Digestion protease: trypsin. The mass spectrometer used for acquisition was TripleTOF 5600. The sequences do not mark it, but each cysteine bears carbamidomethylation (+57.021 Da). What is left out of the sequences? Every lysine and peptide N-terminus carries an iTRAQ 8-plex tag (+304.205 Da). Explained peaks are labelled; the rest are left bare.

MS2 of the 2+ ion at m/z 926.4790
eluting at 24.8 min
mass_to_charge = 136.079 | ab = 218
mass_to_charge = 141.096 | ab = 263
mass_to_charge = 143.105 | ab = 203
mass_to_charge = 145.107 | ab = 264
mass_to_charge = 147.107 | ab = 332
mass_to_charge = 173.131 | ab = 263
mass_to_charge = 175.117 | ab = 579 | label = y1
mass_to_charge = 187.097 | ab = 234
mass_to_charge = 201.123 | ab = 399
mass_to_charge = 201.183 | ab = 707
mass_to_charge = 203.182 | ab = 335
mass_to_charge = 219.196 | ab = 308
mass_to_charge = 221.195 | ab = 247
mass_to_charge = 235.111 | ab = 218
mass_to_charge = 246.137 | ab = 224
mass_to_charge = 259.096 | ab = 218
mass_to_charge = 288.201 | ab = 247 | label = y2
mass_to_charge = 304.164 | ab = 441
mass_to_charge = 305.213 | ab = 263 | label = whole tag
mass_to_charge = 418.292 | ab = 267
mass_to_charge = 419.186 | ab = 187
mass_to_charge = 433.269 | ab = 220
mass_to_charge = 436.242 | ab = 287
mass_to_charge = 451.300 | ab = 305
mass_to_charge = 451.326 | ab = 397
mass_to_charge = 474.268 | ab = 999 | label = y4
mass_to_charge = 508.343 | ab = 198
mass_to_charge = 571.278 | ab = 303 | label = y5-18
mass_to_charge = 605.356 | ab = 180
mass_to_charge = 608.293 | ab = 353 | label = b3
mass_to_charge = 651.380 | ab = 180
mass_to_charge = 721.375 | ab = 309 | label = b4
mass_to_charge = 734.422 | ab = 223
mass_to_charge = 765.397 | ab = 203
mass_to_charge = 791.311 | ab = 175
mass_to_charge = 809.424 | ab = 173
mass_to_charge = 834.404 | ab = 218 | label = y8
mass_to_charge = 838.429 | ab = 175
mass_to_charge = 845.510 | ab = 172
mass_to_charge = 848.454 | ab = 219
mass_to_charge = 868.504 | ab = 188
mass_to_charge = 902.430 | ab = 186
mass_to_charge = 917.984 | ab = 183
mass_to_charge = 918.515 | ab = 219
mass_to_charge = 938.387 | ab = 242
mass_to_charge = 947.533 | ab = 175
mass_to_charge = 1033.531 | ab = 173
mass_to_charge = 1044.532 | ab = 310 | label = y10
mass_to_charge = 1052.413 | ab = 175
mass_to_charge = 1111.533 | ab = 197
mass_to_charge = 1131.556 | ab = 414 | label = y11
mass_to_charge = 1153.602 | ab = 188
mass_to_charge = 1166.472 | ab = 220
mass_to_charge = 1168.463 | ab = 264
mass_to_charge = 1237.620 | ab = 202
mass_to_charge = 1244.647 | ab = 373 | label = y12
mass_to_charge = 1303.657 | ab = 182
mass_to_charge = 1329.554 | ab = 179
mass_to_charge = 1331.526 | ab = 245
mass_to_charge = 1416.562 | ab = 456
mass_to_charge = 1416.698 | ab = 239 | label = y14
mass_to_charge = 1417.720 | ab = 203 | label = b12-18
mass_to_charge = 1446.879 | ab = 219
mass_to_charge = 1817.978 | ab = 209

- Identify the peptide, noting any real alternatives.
  MGDISPLTGSN(+0.98)GEIR
Reliability: probable